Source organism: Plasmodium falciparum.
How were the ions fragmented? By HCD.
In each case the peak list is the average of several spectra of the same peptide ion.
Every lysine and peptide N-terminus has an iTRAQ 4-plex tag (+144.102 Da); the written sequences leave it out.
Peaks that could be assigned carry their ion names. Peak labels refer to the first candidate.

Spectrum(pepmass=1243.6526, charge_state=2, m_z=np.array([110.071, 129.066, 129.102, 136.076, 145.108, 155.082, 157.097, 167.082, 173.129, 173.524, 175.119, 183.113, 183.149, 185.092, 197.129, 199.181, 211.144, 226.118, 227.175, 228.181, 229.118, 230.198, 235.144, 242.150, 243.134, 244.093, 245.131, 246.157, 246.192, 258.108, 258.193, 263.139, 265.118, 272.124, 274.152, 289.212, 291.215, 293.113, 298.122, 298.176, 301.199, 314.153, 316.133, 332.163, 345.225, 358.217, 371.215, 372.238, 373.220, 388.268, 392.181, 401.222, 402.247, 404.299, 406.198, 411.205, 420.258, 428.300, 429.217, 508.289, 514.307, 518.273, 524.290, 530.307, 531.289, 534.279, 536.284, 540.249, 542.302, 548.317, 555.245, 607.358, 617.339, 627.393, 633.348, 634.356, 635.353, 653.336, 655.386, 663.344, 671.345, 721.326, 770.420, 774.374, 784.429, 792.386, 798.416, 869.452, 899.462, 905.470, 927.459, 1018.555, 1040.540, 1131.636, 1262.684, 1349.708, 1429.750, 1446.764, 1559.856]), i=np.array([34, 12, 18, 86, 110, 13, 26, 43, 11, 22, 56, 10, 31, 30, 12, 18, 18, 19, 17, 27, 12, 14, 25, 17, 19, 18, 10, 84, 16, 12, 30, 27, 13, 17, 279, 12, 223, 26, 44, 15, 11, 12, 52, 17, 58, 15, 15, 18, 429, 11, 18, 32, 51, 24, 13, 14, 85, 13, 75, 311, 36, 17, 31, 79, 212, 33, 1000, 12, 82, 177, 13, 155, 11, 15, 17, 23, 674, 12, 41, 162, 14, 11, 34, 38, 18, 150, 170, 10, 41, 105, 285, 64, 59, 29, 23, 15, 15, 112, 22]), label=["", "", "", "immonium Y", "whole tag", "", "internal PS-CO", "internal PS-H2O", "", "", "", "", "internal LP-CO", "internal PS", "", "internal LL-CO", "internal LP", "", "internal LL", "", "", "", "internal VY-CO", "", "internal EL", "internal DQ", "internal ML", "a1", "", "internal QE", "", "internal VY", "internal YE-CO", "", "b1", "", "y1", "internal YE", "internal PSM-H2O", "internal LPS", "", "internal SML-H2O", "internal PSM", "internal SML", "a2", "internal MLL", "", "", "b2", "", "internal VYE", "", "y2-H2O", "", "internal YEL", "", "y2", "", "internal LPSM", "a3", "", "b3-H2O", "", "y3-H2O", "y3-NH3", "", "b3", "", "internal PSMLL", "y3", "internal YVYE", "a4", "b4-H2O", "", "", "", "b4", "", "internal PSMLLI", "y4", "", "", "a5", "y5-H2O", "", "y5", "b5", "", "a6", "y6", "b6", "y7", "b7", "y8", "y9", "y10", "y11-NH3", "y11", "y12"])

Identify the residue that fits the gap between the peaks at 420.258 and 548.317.
The distance between the peaks is 128.059, which fits the residue mass of glutamine (Q), 128.059.

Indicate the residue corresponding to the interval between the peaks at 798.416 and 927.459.
Measured gap 129.043 versus residue mass 129.043: a match to glutamate (E).

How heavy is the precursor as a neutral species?
Taking the proton mass 1.00728 off the m/z and then multiplying by 2 gives 2485.291 Da.

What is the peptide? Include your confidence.
EVYVYELPSMLLIEDQEK [99%]

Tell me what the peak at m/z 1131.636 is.
m/z 1131.636: y8, the last 8 residues (LLIEDQEK), charge 1+.

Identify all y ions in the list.
y1, y2, y3, y4, y5, y6, y7, y8, y9, y10, y11 and y12.